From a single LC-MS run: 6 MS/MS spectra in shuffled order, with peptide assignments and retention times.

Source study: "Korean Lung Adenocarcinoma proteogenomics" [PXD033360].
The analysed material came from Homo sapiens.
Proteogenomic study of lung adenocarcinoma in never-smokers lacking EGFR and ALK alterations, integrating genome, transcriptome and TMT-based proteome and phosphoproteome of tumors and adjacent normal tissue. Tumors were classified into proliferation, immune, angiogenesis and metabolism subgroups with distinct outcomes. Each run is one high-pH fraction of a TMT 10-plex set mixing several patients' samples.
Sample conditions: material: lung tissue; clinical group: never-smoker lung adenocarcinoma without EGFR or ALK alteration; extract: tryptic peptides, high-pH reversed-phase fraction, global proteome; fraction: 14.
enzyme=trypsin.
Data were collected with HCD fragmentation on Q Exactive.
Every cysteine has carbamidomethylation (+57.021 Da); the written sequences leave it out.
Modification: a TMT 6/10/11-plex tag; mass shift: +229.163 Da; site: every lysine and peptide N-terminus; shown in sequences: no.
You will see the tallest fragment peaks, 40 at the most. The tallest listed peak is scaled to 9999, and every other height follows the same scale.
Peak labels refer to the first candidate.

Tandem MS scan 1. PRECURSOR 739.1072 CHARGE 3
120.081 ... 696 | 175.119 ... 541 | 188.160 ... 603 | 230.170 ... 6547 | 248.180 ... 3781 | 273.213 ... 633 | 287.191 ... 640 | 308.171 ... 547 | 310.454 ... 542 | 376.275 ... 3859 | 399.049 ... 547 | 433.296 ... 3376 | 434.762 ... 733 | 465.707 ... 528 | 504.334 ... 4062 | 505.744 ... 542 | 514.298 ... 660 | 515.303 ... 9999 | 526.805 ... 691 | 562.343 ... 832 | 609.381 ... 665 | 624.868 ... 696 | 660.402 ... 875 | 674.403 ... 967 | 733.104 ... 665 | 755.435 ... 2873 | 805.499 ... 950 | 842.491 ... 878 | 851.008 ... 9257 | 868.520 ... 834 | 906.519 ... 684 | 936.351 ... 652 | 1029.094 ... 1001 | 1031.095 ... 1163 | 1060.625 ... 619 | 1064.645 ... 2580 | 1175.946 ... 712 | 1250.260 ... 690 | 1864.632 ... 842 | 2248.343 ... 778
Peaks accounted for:
- 376.275: y1 +K
- 433.296: y2 +G
- 504.334: y3 +A
- 755.435: y6 +GGH
- 868.520: y7 +I
- 434.762: y7^2
- 1064.645: y9 +PV
- 851.008: y15^2
- 287.191: b1 +G
- 515.303: b3 +LD
- 526.805: b8^2
- 624.868: b10^2 +VP
- 674.403: b11^2 +V
- 842.491: y15-NH3^2
- 733.104: parent-H2O^3
- 230.170: intact tag
Best match: GLDPARVNVPVIGGHAGK (99%)
Elution time: 131.6 minutes

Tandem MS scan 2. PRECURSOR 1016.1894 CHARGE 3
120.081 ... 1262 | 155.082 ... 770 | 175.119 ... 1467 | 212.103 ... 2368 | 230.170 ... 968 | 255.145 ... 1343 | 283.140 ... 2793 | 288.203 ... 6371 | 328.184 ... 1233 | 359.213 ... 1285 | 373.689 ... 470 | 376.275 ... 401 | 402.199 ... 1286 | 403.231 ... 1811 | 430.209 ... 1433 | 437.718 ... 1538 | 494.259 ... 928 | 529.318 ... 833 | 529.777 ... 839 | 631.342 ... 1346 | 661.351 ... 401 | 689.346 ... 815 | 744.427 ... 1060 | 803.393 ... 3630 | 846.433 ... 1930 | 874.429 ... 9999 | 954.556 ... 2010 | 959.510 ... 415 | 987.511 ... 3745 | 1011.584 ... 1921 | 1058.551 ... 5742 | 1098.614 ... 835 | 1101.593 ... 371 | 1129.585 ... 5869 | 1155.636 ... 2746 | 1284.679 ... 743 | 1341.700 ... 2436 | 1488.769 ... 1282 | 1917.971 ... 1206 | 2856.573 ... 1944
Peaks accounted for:
- 175.119: y1 +R
- 288.203: y2 +L
- 403.231: y3 +D
- 631.342: y5 +LD
- 744.427: y6 +I
- 954.556: y8 +PI
- 1011.584: y9 +G
- 1098.614: y10 +S
- 1155.636: y11 +G
- 1284.679: y12 +E
- 1341.700: y13 +G
- 1488.769: y14 +F
- 1917.971: y19
- 359.213: b1 +E
- 529.318: b3 +LG
- 689.346: b4 +C
- 803.393: b6 +GG
- 874.429: b7 +A
- 987.511: b8 +L
- 1058.551: b9 +A
- 1129.585: b10 +A
- 661.351: a4
- 846.433: a7
- 1101.593: a10
- 155.082: internal PG
- 212.103: internal PGG
- 283.140: internal APGG
- 430.209: internal PGGAF
- 120.081: immonium F
- 230.170: intact tag
Best match: ELGCGGALAAPGGAFFGEGSGPIILDDLR (99%)
Elution time: 178.0 minutes

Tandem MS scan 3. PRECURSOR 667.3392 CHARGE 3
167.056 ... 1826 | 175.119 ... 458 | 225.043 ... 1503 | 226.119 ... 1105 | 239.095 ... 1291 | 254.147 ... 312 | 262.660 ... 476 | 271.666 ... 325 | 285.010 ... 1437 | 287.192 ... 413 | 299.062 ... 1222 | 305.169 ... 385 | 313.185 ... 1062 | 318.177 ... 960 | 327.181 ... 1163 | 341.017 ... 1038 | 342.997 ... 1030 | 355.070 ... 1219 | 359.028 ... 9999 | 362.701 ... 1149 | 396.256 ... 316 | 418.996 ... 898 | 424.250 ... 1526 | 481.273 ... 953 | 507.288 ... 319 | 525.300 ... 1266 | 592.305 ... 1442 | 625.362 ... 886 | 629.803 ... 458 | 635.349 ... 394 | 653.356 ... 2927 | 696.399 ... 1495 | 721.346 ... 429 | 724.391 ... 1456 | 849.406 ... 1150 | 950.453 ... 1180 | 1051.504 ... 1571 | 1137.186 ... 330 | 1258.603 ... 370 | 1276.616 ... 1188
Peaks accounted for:
- 175.119: y1 +R
- 592.305: y5
- 721.346: y6 +E
- 849.406: y7 +Q
- 950.453: y8 +T
- 1051.504: y9 +T
- 1276.616: y11 +PQ
- 287.192: b1 +G
- 424.250: b2 +H
- 525.300: b3 +T
- 653.356: b4 +Q
- 327.181: b4^2
- 724.391: b5 +A
- 362.701: b5^2
- 1258.603: y11-H2O
- 629.803: y11-H2O^2
- 507.288: b3-H2O
- 254.147: b3-H2O^2
- 635.349: b4-H2O
- 318.177: b4-H2O^2
- 396.256: a2
- 625.362: a4
- 696.399: a5
- 226.119: internal PQ
Best match: GHTQAPQTTQESQTTR (99%)
Elution time: 63.4 minutes

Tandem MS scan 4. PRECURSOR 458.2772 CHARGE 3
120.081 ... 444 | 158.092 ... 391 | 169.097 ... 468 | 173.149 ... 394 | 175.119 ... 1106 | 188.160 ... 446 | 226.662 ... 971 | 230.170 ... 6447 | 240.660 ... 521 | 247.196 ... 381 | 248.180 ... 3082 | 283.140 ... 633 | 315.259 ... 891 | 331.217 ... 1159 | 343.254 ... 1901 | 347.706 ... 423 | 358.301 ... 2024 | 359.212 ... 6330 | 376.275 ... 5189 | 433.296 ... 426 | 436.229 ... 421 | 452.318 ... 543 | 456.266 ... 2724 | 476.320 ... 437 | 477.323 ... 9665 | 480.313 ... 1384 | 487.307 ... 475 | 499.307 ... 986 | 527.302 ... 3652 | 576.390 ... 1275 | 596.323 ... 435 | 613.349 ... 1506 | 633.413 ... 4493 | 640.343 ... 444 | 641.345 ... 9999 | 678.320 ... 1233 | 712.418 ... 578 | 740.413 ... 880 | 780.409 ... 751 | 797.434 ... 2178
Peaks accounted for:
- 376.275: y1 +K
- 477.323: y2 +T
- 576.390: y3 +V
- 633.413: y4 +G
- 359.212: b1 +E
- 456.266: b2 +P
- 527.302: b3 +A
- 641.345: b4 +N
- 740.413: b5 +V
- 797.434: b6 +G
- 780.409: b6-NH3
- 331.217: a1
- 499.307: a3
- 613.349: a4
- 712.418: a5
- 169.097: internal PA
- 283.140: internal PAN
- 230.170: intact tag
Best match: EPANVGVTK (99%)
Elution time: 108.1 minutes

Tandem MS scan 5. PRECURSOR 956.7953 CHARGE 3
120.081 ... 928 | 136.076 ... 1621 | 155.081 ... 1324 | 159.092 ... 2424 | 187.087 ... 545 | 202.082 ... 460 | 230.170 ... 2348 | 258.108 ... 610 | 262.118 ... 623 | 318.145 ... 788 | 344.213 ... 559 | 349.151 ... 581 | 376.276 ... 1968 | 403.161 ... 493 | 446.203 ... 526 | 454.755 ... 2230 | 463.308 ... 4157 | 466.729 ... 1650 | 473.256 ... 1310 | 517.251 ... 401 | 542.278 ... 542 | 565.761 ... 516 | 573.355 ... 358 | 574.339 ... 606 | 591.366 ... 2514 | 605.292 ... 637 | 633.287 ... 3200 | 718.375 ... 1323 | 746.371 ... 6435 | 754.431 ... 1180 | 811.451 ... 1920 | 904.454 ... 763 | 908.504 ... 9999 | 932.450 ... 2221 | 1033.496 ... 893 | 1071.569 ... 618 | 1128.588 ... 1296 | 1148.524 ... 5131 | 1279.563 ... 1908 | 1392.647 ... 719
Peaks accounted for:
- 376.276: y1 +K
- 463.308: y2 +S
- 591.366: y3 +Q
- 754.431: y4 +Y
- 811.451: y5 +G
- 908.504: y6 +P
- 454.755: y6^2
- 1071.569: y7 +Y
- 1128.588: y8 +G
- 344.213: b1 +N
- 473.256: b2 +E
- 633.287: b3 +C
- 746.371: b4 +L
- 932.450: b5 +W
- 1033.496: b6 +T
- 1148.524: b7 +D
- 1279.563: b8 +M
- 1392.647: b9 +L
- 573.355: y3-H2O
- 574.339: y3-NH3
- 605.292: a3
- 718.375: a4
- 904.454: a5
- 155.081: internal PG
- 202.082: internal SN
- 262.118: internal NF
- 318.145: internal GYP
- 349.151: internal SNF
- 403.161: internal ECL
- 446.203: internal MLSN
- 120.081: immonium F
- 136.076: immonium Y
- 159.092: immonium W
- 230.170: intact tag
Best match: NECLWTDMLSNFGYPGYQSK (99%)
Elution time: 178.8 minutes

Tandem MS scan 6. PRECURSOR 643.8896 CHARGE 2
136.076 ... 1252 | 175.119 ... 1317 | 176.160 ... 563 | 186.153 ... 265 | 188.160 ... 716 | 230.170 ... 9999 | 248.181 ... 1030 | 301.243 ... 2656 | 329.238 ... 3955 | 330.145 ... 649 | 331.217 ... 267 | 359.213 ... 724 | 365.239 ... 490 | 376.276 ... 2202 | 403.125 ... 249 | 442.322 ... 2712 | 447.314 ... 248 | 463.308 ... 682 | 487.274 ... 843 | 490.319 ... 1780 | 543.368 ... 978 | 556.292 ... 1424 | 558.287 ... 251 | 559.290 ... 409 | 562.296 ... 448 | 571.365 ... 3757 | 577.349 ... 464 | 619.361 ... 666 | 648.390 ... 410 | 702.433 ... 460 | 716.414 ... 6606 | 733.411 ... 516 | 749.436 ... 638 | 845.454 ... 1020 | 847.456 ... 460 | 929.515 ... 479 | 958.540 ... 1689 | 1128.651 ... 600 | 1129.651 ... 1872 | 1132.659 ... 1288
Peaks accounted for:
- 376.276: y1 +K
- 490.319: y2 +N
- 619.361: y3 +E
- 716.414: y4 +P
- 845.454: y5 +E
- 958.540: y6 +L
- 329.238: b1 +V
- 442.322: b2 +L
- 571.365: b3 +E
- 301.243: a1
- 543.368: a3
- 230.170: intact tag
Best match: VLEPENK (99%)
Elution time: 115.9 minutes